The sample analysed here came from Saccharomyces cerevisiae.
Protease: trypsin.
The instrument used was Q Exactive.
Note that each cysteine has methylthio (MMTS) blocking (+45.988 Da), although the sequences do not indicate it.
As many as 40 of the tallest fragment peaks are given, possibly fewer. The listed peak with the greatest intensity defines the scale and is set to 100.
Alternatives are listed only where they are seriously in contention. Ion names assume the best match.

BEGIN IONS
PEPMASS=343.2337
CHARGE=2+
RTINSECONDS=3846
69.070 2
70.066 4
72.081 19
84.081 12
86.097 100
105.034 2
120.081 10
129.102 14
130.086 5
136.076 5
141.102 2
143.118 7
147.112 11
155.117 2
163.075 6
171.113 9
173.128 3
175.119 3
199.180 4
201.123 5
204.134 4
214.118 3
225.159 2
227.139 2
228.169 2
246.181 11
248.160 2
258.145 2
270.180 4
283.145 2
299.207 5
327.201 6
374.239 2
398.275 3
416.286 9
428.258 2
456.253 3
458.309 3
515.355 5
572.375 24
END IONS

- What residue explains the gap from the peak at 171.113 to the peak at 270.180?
  Gap: 99.067 | Match: valine (V) | Residue mass: 99.068

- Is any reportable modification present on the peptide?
  No modification to report.

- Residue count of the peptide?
  The peptide is 7 residues long.

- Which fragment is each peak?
  * 72.081 = imm(V)
* 84.081 = imm(K-NH3)
* 86.097 = imm(L/I)
* 129.102 = y1-H2O
* 130.086 = y1-NH3
* 143.118 = a2
* 147.112 = y1
* 171.113 = b2
* 214.118 = internal GVG
* 228.169 = y2-H2O
* 246.181 = y2
* 270.180 = b3
* 299.207 = a4
* 327.201 = b4
* 398.275 = y4-H2O
* 416.286 = y4
* 515.355 = y5
* 572.375 = y6

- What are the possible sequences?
  LGVGIVK 0.99